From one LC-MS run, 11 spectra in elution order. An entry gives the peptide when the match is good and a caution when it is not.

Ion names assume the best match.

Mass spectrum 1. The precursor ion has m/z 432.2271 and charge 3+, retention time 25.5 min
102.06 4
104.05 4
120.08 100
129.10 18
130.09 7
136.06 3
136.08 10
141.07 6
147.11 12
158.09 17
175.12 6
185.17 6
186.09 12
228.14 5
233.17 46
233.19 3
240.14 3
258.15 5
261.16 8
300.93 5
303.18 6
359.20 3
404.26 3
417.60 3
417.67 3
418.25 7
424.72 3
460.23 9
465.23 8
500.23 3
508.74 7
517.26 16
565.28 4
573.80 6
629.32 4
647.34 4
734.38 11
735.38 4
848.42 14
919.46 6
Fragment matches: 147.11 y1 +K, 404.26 y3 +KE, 647.34 y5 +NE, 734.38 y6 +S, 848.42 y7 +N, 424.72 y7++, 919.46 y8 +A, 460.23 y8++, 517.26 y9++ +N, 573.80 y10++ +L, 261.16 b2 +FL, 129.10 y1-H2O, 130.09 y1-NH3, 258.15 y2-H2O, 508.74 y9-NH3++, 565.28 y10-NH3++, 233.17 a2, 158.09 NA-CO internal, 186.09 NA internal, 228.14 LN internal, 102.06 immonium E, 120.08 immonium F
Best hit: FLNANSNEKEK selected as M+1
ID confidence: 99%
Close rivals: n/a
Residues whose order the peaks leave open: N7-E8, K9-E10

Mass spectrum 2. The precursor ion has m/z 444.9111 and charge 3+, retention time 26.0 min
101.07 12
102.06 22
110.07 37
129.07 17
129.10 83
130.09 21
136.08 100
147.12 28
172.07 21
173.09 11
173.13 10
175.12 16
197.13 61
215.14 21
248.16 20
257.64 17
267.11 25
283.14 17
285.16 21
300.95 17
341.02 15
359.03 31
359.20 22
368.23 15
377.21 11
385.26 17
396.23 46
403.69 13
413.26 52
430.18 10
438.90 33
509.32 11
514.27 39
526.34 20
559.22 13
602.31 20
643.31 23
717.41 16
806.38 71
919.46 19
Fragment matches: 147.12 y1 +K, 248.16 y2 +T, 377.21 y3 +E, 514.27 y4 +H, 257.64 y4++, 643.31 y5 +E, 806.38 y6 +Y, 403.69 y6++, 919.46 y7 +I, 602.31 y10++ +GNI, 413.26 b4, 526.34 b5 +I, 129.10 y1-H2O, 130.09 y1-NH3, 283.14 b3-NH3, 396.23 b4-NH3, 509.32 b5-NH3, 385.26 a4, 438.90 precursor-NH3+++, 172.07 GN internal, 267.11 EH internal, 285.16 GNI internal, 430.18 YEH internal, 559.22 YEHE internal, 102.06 immonium E, 110.07 immonium H, 136.08 immonium Y
Best hit: KGNIIYEHETK selected as M+1
ID confidence: 99%
Close rivals: n/a
Residues whose order the peaks leave open: G2-I4

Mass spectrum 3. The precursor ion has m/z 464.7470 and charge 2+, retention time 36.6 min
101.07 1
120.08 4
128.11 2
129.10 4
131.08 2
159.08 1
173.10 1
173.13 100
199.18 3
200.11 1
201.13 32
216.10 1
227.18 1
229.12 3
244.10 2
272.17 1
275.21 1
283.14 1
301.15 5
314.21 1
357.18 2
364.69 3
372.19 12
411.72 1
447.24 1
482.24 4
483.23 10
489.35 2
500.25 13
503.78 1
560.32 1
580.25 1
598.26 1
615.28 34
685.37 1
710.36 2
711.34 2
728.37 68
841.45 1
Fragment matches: 301.15 y3 +N[Ammonia-loss]GK, 372.19 y4 +A, 500.25 y5 +Q, 615.28 y6 +D, 728.37 y7 +L, 364.69 y7++, 841.45 y8 +L, 201.13 b2 +SL, 314.21 b3 +L, 129.10 y1-H2O, 283.14 y3-H2O, 483.23 y5-NH3, 598.26 y6-NH3, 710.36 y7-H2O, 711.34 y7-NH3, 173.13 a2, 199.18 LL-CO internal, 200.11 QA internal, 216.10 DQ-CO internal, 227.18 LL internal, 229.12 LD internal, 244.10 DQ internal, 357.18 LDQ internal, 101.07 immonium Q
Best hit: SLLDQAN[Ammonia-loss]GK
ID confidence: 75%
Close rivals: n/a

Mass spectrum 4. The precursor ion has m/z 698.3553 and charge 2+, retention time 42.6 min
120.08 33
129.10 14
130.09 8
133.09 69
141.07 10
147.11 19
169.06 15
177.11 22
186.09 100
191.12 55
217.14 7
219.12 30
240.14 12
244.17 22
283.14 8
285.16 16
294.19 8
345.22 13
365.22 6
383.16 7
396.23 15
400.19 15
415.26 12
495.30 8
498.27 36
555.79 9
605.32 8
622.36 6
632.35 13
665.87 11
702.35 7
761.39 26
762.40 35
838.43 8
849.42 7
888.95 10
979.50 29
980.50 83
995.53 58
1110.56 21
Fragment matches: 147.11 y1 +K, 294.19 y2 +F, 365.22 y3 +A, 622.36 y5 +KE, 995.53 y8 +PFE, 498.27 y8++, 1110.56 y9 +D, 555.79 y9++, 605.32 y10++ +V, 186.09 b2 +AN, 285.16 b3 +V, 400.19 b4 +D, 129.10 y1-H2O, 130.09 y1-NH3, 169.06 b2-NH3, 383.16 b4-NH3, 191.12 AF-CO internal, 219.12 AF internal, 702.35 PFEKEA internal, 120.08 immonium F
Best hit: ANVDPFEKEAFK selected as M+1
ID confidence: 90%
Close rivals: n/a
Residues whose order the peaks leave open: A1-N2, P5-E7, K8-E9

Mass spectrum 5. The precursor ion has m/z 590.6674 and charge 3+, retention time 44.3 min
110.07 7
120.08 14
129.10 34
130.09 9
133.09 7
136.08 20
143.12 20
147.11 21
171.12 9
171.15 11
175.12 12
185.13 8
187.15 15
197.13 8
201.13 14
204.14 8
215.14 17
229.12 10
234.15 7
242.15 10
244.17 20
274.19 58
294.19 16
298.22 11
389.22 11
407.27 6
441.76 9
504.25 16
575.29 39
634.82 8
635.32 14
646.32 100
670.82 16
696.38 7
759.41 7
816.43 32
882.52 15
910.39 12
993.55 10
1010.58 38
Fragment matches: 175.12 y1 +R, 274.19 y2 +V, 389.22 y3 +D, 504.25 y4 +D, 575.29 y5 +A, 646.32 y6 +A, 759.41 y7 +I, 816.43 y8 +G, 882.52 b8, 441.76 b8++, 1010.58 b10 +AG, 634.82 y13-H2O++, 993.55 b10-NH3, 143.12 GI-CO internal, 171.12 GI internal, 185.13 IA internal, 201.13 ID-CO internal, 229.12 ID internal, 242.15 IQ internal, 635.32 y13-H2O++ isotope
Best hit: KIQIIDNGAGIAADDVR selected as M+1
ID confidence: 99%
Close rivals: n/a
Residues whose order the peaks leave open: K1-G8

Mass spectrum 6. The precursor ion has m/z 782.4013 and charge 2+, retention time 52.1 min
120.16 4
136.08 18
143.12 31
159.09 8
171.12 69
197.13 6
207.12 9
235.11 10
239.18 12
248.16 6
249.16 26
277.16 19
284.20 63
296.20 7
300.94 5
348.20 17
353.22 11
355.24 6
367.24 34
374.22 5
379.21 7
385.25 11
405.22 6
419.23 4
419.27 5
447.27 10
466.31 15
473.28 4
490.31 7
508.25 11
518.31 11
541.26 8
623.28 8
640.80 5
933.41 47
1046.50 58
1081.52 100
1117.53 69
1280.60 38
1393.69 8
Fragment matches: 248.16 y2 +TK, 379.21 y3 +M, 508.25 y4 +E, 623.28 y5 +D, 933.41 y9, 1046.50 y10 +I, 1117.53 y11 +A, 1280.60 y12 +Y, 640.80 y12++, 1393.69 y13 +L, 171.12 b2 +AV, 284.20 b3 +L, 447.27 b4 +Y, 518.31 b5 +A, 143.12 a2, 490.31 a5, 207.12 YA-CO internal, 235.11 YA internal, 249.16 LY-CO internal, 277.16 LY internal, 348.20 LYA internal, 136.08 immonium Y
Best hit: AVLYAIN[Ammonia-loss]GGVDEMTK
ID confidence: 70%
Close rivals: n/a

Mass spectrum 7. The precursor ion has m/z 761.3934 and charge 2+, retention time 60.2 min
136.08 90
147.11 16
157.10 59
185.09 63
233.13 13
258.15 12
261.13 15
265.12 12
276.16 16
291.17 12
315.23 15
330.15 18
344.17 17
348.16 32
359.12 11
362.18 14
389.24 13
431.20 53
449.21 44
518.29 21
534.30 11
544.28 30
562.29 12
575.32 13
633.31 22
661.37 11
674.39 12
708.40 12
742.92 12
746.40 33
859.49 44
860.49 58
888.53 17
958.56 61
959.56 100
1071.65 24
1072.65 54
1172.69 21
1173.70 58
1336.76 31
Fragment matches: 575.32 y5, 674.39 y6 +V, 888.53 y8 +TL, 359.12 b3 +N[Deamidated]DQ
Best hit: N[Deamidated]DQFQTLVAEVTR
ID confidence: 35%
Close rivals: n/a

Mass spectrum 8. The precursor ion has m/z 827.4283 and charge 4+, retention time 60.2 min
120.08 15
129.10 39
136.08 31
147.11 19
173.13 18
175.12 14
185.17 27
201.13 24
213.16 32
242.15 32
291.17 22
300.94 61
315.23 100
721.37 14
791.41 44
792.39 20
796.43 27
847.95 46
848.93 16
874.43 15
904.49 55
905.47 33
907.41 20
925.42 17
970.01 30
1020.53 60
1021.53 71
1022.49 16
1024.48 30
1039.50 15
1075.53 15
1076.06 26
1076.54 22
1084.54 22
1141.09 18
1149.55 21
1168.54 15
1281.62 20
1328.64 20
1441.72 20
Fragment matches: 147.11 y1 +K, 796.43 y7, 1039.50 y9 +DQ, 1168.54 y10 +E, 1281.62 y11 +L, 791.41 y14++ +SNV, 847.95 y15++ +L, 904.49 y16++ +L, 970.01 y17++ +M, 1020.53 y18++ +T, 1084.54 y19++ +Q, 1141.09 y20++ +L, 925.42 b8, 1024.48 b9 +V, 129.10 y1-H2O, 1022.49 y9-NH3, 1075.53 y19-H2O++, 1076.06 y19-NH3++, 907.41 b8-H2O, 173.13 TV-CO internal, 185.17 VL-CO internal, 201.13 TV internal, 213.16 VL internal, 242.15 LQ internal, 136.08 immonium Y
Best hit: MKDQYGTTVLQTMLLSNVLEDQYGSKVDK selected as M+2
ID confidence: 90%
Close rivals: n/a
Residues whose order the peaks leave open: M1-T8, S16-V18, D21-Q22, Y23-D28

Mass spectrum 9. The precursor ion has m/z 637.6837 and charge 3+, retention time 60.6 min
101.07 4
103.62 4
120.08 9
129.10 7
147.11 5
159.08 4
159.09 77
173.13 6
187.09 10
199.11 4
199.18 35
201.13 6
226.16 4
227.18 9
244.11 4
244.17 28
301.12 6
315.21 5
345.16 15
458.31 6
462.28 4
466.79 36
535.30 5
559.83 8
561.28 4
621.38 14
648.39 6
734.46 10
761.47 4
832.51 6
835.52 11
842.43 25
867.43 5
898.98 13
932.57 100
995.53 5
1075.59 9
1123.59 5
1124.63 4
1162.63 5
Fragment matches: 147.11 y1 +K, 244.17 y2 +P, 315.21 y3 +A, 462.28 y4 +F, 867.43 y7 +FEE, 995.53 y8 +K, 1123.59 y9 +Q, 842.43 y14++, 898.98 y15++ +L, 227.18 b2 +IL, 129.10 y1-H2O, 226.16 y2-H2O, 199.18 a2, 301.12 GNE internal, 101.07 immonium Q, 120.08 immonium F
Best hit: ILGNEFIQKFEEFAPK selected as M+1
ID confidence: 99%
Close rivals: n/a
Residues whose order the peaks leave open: G3-I7, F10-E12

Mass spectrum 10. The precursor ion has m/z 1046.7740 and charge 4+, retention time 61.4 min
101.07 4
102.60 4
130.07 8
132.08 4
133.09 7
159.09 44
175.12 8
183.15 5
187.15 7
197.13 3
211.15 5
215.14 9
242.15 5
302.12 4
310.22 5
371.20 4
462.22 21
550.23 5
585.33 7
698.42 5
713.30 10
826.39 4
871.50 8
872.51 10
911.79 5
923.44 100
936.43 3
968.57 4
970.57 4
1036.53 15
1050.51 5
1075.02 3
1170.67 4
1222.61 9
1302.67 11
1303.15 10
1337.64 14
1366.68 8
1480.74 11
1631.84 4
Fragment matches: 175.12 y1 +R, 713.30 y5, 826.39 y6 +L, 923.44 y7 +P, 462.22 y7++, 1036.53 y8 +L, 1222.61 y9 +W, 1337.64 y10 +D, 215.14 b2 +LT, 585.33 b5 +LQE, 698.42 b6 +I, 1366.68 b25++, 1480.74 b27++ +ID, 197.13 b2-H2O, 310.22 b3-H2O, 187.15 a2, 183.15 LP-CO internal, 211.15 LP internal, 242.15 LQ internal, 302.12 DW internal, 371.20 LQE internal, 101.07 immonium Q, 159.09 immonium W
Best hit: LTLQEIYPDDHQVALVHSAGSEAEQIDWLPLYEMDR selected as M+2
ID confidence: 90%
Close rivals: n/a
Residues whose order the peaks leave open: L1-T2, L3-E5, Y7-Q25, Y32-D35

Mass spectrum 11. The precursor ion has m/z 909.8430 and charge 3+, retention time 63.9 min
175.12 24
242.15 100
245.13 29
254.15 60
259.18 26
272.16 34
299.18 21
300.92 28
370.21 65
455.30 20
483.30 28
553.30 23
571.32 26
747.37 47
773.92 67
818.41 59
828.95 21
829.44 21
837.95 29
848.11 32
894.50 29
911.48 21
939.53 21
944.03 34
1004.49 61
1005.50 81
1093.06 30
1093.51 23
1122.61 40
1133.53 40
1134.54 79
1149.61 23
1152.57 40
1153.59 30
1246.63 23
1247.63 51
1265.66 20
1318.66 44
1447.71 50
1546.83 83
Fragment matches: 1152.57 y11, 1265.66 y12 +I, 1546.83 y15 +PLA, 773.92 y15++, 837.95 y16++ +Q, 894.50 y17++ +L, 944.03 y18++ +V, 1122.61 y21++ +EEV, 242.15 b3 +AGL, 370.21 b4 +Q, 483.30 b5 +I, 939.53 b9, 818.41 y7-H2O, 828.95 y16-H2O++, 829.44 y16-NH3++, 455.30 a5, 254.15 AIS-H2O internal, 272.16 AIS internal, 299.18 GLQ internal
Best hit: AGLQIEEVVLQPLAISSAAMTKEEAK selected as M+1
ID confidence: 90%
Close rivals: n/a
Residues whose order the peaks leave open: A1-L3, E6-V8, P12-A14, S16-K26

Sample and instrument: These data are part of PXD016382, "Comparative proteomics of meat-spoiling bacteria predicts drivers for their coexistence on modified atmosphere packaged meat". Conditions of this sample: material: bacterial cells; medium: meat simulation medium; time: exponential growth phase. Digestion protease: trypsin. Spectra from Q Exactive HF-X, fragmentation method HCD.